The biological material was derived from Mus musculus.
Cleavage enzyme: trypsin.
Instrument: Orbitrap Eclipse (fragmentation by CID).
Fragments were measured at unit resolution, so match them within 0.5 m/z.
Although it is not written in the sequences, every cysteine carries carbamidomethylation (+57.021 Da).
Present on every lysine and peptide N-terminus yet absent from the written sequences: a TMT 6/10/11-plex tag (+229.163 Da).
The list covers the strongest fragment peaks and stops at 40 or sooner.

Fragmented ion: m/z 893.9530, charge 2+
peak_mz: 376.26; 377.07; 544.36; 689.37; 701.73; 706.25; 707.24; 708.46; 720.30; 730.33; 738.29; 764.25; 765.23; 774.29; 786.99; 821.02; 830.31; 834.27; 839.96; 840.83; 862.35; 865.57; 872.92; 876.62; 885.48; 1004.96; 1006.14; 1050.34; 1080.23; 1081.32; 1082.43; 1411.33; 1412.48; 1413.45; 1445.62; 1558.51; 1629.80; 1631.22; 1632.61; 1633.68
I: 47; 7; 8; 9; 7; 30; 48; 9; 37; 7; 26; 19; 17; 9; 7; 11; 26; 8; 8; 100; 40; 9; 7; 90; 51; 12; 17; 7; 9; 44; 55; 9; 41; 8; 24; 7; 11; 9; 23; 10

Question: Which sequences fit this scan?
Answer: ISNYGW[+15.9949]DQSDK (0.90)

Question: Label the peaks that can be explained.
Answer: y1 at 376.26, y4 at 706.25, y5 at 821.02, y7 at 1080.23, b3 at 544.36, b4 at 707.24, b5 at 764.25, b7 at 1081.32, b10 at 1411.33, b4-H2O at 689.37, y1 isotope at 377.07

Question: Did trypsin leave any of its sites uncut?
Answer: Count: 0.